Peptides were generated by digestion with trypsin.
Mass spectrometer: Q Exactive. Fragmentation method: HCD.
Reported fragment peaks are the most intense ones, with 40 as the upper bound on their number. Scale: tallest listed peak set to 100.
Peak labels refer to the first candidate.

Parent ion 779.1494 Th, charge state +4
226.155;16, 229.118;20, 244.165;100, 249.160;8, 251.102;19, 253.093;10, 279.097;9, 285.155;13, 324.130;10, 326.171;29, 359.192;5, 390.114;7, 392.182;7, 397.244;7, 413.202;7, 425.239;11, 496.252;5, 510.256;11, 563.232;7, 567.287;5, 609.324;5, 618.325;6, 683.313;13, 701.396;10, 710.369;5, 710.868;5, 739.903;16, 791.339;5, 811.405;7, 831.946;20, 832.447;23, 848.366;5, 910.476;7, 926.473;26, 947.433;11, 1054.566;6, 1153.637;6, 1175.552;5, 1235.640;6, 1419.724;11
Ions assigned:
ion	m/z
y2 +PK	244.17
y3 +D	359.19
y4 +H	496.25
y5 +A	567.29
y8 +PYV	926.47
y9 +K	1054.57
y10 +V	1153.64
y13^2 +PLD	739.90
y15^2 +PS	831.95
b3 +GVQ	285.16
b5 +MM[+15.9949]	563.23
b7 +LD	791.34
b8 +G	848.37
b9 +V	947.43
b11 +ID	1175.55
y2-18	226.16
y7-18	811.41
int(LD)	229.12
int(DY-28)	251.10
int(HD)	253.09
int(DY)	279.10
int(AHD)	324.13
int(PLD)	326.17
int(IDY)	392.18
int(SPLD)	413.20
int(PLDV)	425.24
int(PSPLD)	510.26
int(PSPLDV)	609.32
int(PYVAHD)	683.31
y15^2 M+1	832.45
Proposed peptide: GVQMM[+15.9949]LDGVIDYLPSPLDVKPYVAHDPK (prob. 60%); GVQM[+15.9949]MLDGVIDYLPSPLDVKPYVAHDPK (prob. 40%)
Neutral mass: 3112.568 Da